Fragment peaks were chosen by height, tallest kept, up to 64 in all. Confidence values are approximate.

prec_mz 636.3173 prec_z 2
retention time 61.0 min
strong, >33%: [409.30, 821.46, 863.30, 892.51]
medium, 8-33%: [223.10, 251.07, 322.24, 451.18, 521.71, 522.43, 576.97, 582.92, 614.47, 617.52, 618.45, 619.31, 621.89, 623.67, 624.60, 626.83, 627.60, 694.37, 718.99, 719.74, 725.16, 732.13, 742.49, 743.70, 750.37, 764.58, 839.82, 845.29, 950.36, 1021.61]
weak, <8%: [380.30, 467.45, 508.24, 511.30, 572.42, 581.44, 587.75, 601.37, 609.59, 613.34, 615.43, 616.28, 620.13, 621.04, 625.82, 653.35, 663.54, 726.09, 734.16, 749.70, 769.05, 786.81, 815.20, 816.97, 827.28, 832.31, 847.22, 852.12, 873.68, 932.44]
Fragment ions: 322.24 is y2, 409.30 is y3, 522.43 is y4, 764.58 is y6, 821.46 is y7, 892.51 is y8, 1021.61 is y9, 511.30 is y9 2+, 251.07 is b2, 380.30 is b3, 451.18 is b4, 508.24 is b5, 750.37 is b7, 863.30 is b8, 950.36 is b9, 618.45 is y5-NH3, 845.29 is b8-H2O, 932.44 is b9-H2O, 223.10 is a2, 627.60 is precursor-H2O 2+
Candidates:
1. SYEAGELLSFR (firm)
Mass error: +0.5 ppm
Cleavages seen: 7 of 10
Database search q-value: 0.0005
Order not fixed by the main ion series: S1-Y2, E6-L7, F10-R11

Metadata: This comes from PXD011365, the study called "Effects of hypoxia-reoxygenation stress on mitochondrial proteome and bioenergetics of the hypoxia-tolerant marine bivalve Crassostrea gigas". The sample under study is from Magallana gigas. Experimental condition: material: gill mitochondria. Digest: trypsin. Which fragmentation method? CID. Low-resolution MS/MS; allow 0.5 m/z on fragment masses.